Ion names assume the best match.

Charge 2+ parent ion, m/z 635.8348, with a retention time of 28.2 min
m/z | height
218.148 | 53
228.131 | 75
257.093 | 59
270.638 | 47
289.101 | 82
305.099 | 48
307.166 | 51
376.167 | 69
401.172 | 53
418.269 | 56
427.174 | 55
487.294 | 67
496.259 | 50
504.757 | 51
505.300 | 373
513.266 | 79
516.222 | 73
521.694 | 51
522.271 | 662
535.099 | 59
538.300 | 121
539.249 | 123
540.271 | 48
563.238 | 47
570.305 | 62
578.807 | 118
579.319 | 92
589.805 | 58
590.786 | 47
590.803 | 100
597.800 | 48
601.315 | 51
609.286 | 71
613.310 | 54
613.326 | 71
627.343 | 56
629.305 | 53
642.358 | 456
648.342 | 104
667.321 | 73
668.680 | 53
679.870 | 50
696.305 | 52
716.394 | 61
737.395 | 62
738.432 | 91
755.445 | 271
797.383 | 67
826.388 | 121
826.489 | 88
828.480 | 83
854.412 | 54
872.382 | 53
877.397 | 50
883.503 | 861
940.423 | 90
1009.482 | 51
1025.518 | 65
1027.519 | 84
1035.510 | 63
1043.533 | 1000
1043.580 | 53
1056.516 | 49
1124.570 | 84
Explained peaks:
- y2, 218.148
- y4, 418.269
- y5, 505.300
- y6, 642.358
- y7, 755.445
- y8, 826.489
- y9, 883.503
- y10, 1043.533
- y10^2, 522.271
- y11^2, 578.807
- b2, 228.131
- b5, 516.222
- b6, 629.305
- b9, 940.423
- b11, 1124.570
- y5-H2O, 487.294
- y10-H2O, 1025.518
- y10-H2O^2, 513.266
- y11-NH3^2, 570.305
- b4-H2O, 427.174
- b10-H2O, 1035.510
- a6, 601.315
Peptide: [Carbamidomethyl]-GLC[Carbamidomethyl]GAIHSSIAK
Assignment confidence: 0.75
Observed mass: 1269.655 Da

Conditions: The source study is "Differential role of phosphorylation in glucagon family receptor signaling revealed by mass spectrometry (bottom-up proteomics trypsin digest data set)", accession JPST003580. Organism of origin: Homo sapiens. Sample details: strain: FreeStyle 293-F; material: cells; treatment: glucagon (1-29); dose: 1 µM; time: 10 min. Digested with trypsin.